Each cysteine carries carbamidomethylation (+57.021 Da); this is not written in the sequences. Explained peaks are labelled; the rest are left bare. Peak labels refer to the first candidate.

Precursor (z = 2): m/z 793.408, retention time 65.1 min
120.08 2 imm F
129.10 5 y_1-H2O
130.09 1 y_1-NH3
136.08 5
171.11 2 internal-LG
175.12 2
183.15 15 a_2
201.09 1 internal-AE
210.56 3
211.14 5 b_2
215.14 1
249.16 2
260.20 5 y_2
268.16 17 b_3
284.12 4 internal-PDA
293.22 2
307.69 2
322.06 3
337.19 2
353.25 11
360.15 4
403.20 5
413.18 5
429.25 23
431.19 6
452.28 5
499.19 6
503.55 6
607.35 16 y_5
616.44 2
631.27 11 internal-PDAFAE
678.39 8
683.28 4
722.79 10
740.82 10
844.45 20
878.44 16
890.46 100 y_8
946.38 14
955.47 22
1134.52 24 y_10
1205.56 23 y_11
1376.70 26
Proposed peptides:
1. PLGLAEDPDAFAELK, 99%
Chemical formula: C72H112N16O24
Intensity explained: 51%
Bond coverage: 7 of 14
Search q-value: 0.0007
Species: Chlamydomonas reinhardtii
Measured neutral mass: 1584.801 Da

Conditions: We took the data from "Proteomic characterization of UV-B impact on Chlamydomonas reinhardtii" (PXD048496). Sample: Chlamydomonas reinhardtii. Sample details: material: cells, membrane-enriched pellet; treatment: control (UV-B blocked); time: 16 h; medium: High Salt Medium. The protease used was trypsin. The instrument used was Q Exactive HF.